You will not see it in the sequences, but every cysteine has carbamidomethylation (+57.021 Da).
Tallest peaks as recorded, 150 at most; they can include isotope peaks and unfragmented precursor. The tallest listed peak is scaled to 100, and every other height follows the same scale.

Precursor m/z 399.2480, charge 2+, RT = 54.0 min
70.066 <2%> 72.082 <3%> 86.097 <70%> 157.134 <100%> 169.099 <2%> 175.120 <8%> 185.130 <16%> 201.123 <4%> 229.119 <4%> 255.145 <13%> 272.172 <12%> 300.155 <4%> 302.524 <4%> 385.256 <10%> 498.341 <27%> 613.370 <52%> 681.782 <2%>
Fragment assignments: imm P (70.066), imm L/I (86.097), a2 (157.134), y1 (175.120), b2 (185.130), internal ID-28 (201.123), internal ID (229.119), y2-17 (255.145), y2 (272.172), b3 (300.155), y3 (385.256), y4 (498.341), y5 (613.370)
Plausible peptides: {"AIDLLPR": 0.99}
Molecular formula: C36H64N10O10
Precursor error: +1.0 ppm
Intensity explained: 96%
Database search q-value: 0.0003
Precursor neutral mass: 796.481 Da

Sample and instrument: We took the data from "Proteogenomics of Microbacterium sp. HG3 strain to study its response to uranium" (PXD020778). The specimen is from Microbacterium sp. Conditions of this sample: strain: HG3. The protease used was trypsin. Acquisition instrument: Q Exactive HF.